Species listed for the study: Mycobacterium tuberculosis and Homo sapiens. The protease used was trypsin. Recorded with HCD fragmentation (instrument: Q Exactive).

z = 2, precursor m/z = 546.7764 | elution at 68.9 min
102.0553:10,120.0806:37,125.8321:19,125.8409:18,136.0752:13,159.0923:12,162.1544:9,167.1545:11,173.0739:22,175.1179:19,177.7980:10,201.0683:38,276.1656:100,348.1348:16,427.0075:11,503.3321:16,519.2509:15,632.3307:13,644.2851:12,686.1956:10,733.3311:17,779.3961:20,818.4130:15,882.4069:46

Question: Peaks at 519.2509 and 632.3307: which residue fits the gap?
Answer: The residue mass of leucine or isoleucine (L/I) is 113.0841, which matches the gap of 113.0798.

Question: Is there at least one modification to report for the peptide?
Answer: Negative.

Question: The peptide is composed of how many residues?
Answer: The peptide has 10 residues.

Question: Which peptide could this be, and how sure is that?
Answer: IPCFLAGDTR (0.99)

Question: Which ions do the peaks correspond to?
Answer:
- 175.1179: y1
- 276.1656: y2
- 519.2509: y5
- 632.3307: y6
- 779.3961: y7
- 882.4069: y8
- 173.0739: int(PC-CO)
- 201.0683: int(PC)
- 348.1348: int(PCF)
- 120.0806: immonium F

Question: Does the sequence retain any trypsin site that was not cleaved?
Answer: No site was missed.

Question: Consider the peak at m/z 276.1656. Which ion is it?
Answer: The ion y2 gives the peak at m/z 276.1656; it corresponds to the last 2 residues (TR), charge 1+.

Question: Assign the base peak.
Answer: That peak, m/z 276.1656, is y2: the last 2 residues (TR), charge 1+.